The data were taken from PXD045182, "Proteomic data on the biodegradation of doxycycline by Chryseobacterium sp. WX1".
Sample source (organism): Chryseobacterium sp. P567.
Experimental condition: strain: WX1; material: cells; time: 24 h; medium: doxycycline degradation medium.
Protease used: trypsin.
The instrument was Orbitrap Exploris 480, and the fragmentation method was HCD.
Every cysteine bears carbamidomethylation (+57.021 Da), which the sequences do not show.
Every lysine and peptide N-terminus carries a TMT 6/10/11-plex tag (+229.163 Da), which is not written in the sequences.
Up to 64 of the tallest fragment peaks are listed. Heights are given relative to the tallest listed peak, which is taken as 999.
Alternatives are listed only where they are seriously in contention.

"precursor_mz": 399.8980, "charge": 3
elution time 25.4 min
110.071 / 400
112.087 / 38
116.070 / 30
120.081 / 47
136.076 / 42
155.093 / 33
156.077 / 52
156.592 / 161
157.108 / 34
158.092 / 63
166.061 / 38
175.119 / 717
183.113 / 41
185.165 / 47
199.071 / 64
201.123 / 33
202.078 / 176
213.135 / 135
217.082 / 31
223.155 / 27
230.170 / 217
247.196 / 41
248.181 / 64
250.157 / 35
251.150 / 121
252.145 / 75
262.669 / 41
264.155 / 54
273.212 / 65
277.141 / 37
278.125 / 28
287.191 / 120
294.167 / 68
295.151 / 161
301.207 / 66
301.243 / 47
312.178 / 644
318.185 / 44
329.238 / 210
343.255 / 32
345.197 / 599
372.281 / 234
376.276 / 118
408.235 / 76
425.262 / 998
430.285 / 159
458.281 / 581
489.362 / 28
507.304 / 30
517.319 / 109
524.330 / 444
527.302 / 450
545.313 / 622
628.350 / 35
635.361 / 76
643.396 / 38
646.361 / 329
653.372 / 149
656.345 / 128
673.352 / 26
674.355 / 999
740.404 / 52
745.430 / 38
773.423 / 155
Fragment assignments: Imm-H 110.071, Imm-R-NH3 112.087, y2++ 156.592, y1-H2O+ 157.108, y1-NH3+ 158.092, y1+ 175.119, internal LS-H2O 183.113, internal SE-H2O 199.071, internal LS 201.123, y3++ 213.135, internal SE 217.082, internal LH-CO 223.155, tag ion 230.170, internal LH 251.150, y4++ 262.669, y2-H2O+ 294.167, y2-NH3+ 295.151, y2+ 312.178, y5-H2O++ 318.185, b1+ 345.197, y3-NH3+ 408.235, y3+ 425.262, a2+ 430.285, b2+ 458.281, y4-NH3+ 507.304, a3+ 517.319, y4+ 524.330, b3-H2O+ 527.302, b3+ 545.313, y5-H2O+ 635.361, a4+ 646.361, y5+ 653.372, b4-H2O+ 656.345, b4+ 674.355, y6+ 740.404, a5+ 745.430, b5+ 773.423
First choice: DLSEVLHR
Match confidence: 99%
Elemental formula: C49[13C]4H89N14[15N]O16
Error: +0.5 ppm
Explained intensity: 83%
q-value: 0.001
Observed mass: 1196.672 Da